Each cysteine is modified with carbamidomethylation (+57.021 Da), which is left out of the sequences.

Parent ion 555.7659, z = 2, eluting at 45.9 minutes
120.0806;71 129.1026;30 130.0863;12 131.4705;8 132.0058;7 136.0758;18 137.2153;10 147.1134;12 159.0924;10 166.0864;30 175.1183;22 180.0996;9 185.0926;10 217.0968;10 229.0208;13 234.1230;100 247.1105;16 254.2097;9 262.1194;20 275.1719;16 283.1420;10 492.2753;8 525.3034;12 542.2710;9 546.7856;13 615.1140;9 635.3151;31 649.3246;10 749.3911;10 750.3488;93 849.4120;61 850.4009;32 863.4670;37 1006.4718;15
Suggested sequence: NFVDSCLQK
Estimated probability: 99%
Mods: only the fixed ones
Chemical formula: C47H75N13O16S
Monoisotopic mass: 1109.5175 Da
Error: -0.3 ppm
Explained intensity: 57%
Backbone bonds with an ion: 5 of 8
Neutral mass: 1109.517 Da
Order not shown by the fragments: N1-F2, S5-L7
Peak annotations:
120.0806;71[imm. F] 129.1026;30[y1-H2O] 130.0863;12[y1-NH3] 131.4705;8[?] 132.0058;7[?] 136.0758;18[?] 137.2153;10[?] 147.1134;12[y1] 159.0924;10[?] 166.0864;30[?] 175.1183;22[?] 180.0996;9[?] 185.0926;10[?] 217.0968;10[?] 229.0208;13[?] 234.1230;100[a2] 247.1105;16[?] 254.2097;9[?] 262.1194;20[b2] 275.1719;16[y2] 283.1420;10[?] 492.2753;8[?] 525.3034;12[?] 542.2710;9[?] 546.7856;13[?] 615.1140;9[?] 635.3151;31[y5] 649.3246;10[?] 749.3911;10[?] 750.3488;93[y6] 849.4120;61[y7] 850.4009;32[?] 863.4670;37[?] 1006.4718;15[?]

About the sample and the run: Sampled organism(s): Homo sapiens. Conditions of this sample: material: frontal cortex; clinical group: Alzheimer's disease. Proteolysis was carried out with trypsin. Spectra from Orbitrap Eclipse, fragmentation method HCD.